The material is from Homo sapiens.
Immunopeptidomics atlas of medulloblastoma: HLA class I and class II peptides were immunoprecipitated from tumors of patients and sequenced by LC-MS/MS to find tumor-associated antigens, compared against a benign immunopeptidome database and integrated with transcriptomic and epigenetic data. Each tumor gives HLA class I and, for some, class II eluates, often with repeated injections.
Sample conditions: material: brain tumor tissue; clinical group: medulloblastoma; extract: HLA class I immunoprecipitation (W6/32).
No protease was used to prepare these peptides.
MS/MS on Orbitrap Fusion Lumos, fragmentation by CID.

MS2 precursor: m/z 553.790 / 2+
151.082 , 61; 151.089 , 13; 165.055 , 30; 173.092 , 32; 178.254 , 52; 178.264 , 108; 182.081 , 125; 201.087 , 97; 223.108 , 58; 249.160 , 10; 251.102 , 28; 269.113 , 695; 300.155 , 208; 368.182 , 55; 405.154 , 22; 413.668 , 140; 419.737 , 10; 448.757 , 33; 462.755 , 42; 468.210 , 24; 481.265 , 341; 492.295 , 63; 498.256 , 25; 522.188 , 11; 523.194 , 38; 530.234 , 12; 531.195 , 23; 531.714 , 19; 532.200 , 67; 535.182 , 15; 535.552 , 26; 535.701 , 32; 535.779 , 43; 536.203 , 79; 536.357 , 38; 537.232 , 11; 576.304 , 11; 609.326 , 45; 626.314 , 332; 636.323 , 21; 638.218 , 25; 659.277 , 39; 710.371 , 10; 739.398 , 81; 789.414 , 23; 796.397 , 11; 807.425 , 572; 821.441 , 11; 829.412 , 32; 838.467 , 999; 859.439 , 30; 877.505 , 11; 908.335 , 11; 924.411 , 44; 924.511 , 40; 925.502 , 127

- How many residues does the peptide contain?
  It has 10 residues.

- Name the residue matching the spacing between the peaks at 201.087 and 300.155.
  The spacing of 99.068 matches valine (V), whose residue mass is 99.068.

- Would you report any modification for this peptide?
  Modifications to report: none.

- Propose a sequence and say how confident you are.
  {"AEVPTQLVSY": 0.99}

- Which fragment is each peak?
  - 182.081: y1
- 269.113: y2
- 368.182: y3
- 481.265: y4
- 609.326: y5
- 710.371: y6
- 807.425: y7
- 201.087: b2
- 300.155: b3
- 498.256: b5
- 626.314: b6
- 739.398: b7
- 838.467: b8
- 925.502: b9
- 251.102: y2-H2O
- 789.414: y7-H2O
- 821.441: b8-NH3
- 173.092: a2

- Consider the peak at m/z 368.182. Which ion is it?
  The peak at m/z 368.182 belongs to y3, i.e. the last 3 residues (VSY), charge 1+.

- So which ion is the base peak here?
  m/z 838.467 is labelled b8, which refers to the first 8 residues (AEVPTQLV), charge 1+.

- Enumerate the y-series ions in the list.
  y1, y2, y3, y4, y5, y6 and y7.

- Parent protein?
  Copine-1 (CPNE1, Q99829), residues 503 to 512.